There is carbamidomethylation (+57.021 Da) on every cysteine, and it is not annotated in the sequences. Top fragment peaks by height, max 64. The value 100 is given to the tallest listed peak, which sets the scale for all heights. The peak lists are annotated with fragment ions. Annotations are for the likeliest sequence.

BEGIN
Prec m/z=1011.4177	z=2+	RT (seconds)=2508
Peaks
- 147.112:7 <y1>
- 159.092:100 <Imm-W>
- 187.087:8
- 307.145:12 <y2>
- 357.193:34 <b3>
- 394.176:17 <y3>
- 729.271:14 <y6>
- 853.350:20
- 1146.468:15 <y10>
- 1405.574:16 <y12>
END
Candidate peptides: {"GLWMECVTQSTGM(+15.99)MSCK": "possible, 50%", "GLWMECVTQSTGMM(+15.99)SCK": "possible, 40%"}
The fragments leave the site open.
Species: Mus musculus
Measured neutral mass: 2020.821 Da

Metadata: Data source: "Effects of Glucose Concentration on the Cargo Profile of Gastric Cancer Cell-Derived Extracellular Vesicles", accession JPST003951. In terms of species, the sample is from Mus musculus. Sample conditions: strain: GAN-KP gastric cancer cells; material: extracellular vesicles from conditioned medium. Proteins were proteolysed with trypsin. MS instrument: Q Exactive.